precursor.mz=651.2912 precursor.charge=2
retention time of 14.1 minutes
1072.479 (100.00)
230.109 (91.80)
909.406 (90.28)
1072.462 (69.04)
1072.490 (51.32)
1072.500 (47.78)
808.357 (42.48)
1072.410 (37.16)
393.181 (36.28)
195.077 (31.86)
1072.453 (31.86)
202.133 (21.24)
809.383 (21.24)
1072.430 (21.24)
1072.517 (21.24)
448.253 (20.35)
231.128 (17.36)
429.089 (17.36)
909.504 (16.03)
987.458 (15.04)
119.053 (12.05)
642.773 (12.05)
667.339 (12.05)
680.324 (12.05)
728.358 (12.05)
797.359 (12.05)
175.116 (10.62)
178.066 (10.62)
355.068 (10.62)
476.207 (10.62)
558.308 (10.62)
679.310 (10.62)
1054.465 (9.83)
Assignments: [(175.116, "y1"), (230.109, "b2"), (393.181, "b3"), (448.253, "y4"), (476.207, "b4-H2O"), (642.773, "p-NH3++"), (679.310, "y6"), (808.357, "y7"), (909.406, "y8"), (1054.465, "y9-H2O"), (1072.479, "y9")]
Top hit: TQYTEAC(+57.02)SSVR (near certain)
Monoisotopic mass: 1300.5718 Da
Precursor error: -3.0 ppm
Share of listed intensity explained: 46%
Bonds covered: 6 of 10
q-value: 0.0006
Measured neutral mass: 1300.568 Da
Order not fixed by the main ion series: T1-Q2, A6-C7, S8-V10

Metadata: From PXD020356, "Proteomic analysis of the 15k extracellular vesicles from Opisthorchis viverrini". Species sampled: Opisthorchis viverrini. The sample: material: extracellular vesicles pelleting at 15,000 g (microvesicles); extract: EV cargo (luminal) proteins. Digested with trypsin. Instrument: TripleTOF 6600.